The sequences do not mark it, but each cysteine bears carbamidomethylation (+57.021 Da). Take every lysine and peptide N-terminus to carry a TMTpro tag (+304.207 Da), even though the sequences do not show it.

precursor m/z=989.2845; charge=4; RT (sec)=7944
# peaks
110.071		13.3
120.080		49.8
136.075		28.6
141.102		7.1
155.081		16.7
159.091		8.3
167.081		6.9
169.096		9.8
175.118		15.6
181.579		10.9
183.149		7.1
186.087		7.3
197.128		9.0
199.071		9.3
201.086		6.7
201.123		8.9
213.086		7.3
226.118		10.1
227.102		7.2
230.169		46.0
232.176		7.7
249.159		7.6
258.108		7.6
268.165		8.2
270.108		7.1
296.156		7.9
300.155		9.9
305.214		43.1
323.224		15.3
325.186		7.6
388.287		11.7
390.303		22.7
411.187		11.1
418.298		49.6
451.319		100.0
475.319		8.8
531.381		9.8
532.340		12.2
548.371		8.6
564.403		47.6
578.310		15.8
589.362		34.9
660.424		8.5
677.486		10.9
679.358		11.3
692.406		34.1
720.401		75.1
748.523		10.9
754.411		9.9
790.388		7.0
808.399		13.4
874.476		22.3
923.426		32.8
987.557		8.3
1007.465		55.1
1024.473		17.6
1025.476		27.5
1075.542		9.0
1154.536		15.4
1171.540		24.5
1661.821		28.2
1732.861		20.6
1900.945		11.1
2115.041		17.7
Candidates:
1. LGGGMPGLGQGPPTDAPAVDTAEQVYISSLALLK + a sodium ion in place of a proton (+21.982 Da) (site open): 40%
Observed mass: 3953.109 Da
Explained peaks: imm. Y (136.08), int. AP-CO (141.10), int. PG (155.08), int. AP (169.10), int. GQ (186.09), int. AE (201.09), int. IS (201.12), int. EQ (258.11), int. PGL (268.17), cleaved tag (305.21), int. PGLG (325.19), a1 (390.30), b1 (418.30), y1 (451.32), b2 (475.32), b3 (532.34), y2 (564.40), b4 (589.36), y3 (677.49), a5 (692.41), b5 (720.40), y4 (748.52), b7 (874.48), b8 (987.56), b15 (1661.82), b16 (1732.86), b18 (1900.95), b20 (2115.04)

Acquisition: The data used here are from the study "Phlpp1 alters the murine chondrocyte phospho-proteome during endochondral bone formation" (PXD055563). Species of origin: Mus musculus. Recorded for this sample: material: chondrocytes; extract: total protein (unenriched); fraction: 12. Proteins were proteolysed with trypsin. Mass spectrometer: Orbitrap Fusion Lumos.